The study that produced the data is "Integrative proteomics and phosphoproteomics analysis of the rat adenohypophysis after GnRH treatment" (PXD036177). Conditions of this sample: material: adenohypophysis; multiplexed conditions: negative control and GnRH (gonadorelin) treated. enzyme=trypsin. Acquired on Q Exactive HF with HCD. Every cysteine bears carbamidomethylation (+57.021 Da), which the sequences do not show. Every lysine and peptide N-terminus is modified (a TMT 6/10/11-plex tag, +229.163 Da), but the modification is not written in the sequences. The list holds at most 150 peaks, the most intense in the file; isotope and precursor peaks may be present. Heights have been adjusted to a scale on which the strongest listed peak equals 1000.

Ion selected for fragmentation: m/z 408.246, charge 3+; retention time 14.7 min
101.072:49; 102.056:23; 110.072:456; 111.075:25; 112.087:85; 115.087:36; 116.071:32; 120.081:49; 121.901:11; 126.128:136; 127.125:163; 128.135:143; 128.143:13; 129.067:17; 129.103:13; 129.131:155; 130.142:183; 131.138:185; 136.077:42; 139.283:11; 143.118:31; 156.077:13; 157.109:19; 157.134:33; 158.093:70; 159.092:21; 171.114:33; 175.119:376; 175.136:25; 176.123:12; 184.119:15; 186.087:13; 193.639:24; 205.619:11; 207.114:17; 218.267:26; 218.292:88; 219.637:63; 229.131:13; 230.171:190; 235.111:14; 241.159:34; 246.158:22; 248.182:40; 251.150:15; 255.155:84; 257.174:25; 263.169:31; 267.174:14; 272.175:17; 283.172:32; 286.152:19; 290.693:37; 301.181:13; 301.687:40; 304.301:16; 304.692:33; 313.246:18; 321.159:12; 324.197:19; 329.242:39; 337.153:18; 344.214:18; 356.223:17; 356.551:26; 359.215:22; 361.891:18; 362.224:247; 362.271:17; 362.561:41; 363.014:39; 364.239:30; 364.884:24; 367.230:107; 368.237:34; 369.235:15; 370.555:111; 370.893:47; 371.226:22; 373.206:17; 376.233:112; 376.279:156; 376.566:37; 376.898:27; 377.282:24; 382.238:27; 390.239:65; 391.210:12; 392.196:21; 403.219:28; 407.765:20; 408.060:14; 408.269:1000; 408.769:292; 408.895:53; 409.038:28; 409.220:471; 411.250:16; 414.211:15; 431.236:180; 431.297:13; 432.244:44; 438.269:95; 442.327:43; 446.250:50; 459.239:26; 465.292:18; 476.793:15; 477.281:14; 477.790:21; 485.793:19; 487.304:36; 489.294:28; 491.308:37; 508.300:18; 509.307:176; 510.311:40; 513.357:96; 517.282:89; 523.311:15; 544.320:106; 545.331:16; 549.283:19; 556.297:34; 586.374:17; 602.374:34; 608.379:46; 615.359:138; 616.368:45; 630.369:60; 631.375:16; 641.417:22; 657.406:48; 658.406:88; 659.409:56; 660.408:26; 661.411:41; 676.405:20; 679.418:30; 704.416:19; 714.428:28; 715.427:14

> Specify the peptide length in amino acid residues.
10 residues long.

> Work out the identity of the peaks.
175.119 = y1+ +R, 246.158 = y2+ +A, 431.236 = y4+ +GQ, 544.320 = y5+ +L, 615.359 = y6+ +A, 714.428 = y7+ +V, 367.230 = b1+ +H, 184.119 = b1++, 438.269 = b2+ +A, 219.637 = b2++, 509.307 = b3+ +A, 255.155 = b3++, 608.379 = b4+ +V, 304.692 = b4++, 679.418 = b5+ +A, 489.294 = b8++ +LGQ, 157.109 = y1-H2O+, 158.093 = y1-NH3+, 229.131 = y2-NH3+, 414.211 = y4-NH3+, 661.411 = b5-H2O+, 143.118 = internal AV-CO, 171.114 = internal AV, 186.087 = internal GQ, 101.072 = imm. Q, 110.072 = imm. H, 112.087 = imm. R-NH3, 230.171 = intact tag, 126.128 = reporter, 127.125 = reporter, 128.135 = reporter, 128.143 = reporter, 129.131 = reporter, 130.142 = reporter, 131.138 = reporter, 111.075 = imm. H M+1, 176.123 = y1+ M+1, 432.244 = y4+ M+1, 510.311 = b3+ M+1, 616.368 = y6+ M+1, 715.427 = y7+ M+1

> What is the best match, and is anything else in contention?
HAAVALGQAR
Probability correct: 99%

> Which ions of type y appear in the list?
y1, y2, y4, y5, y6 and y7.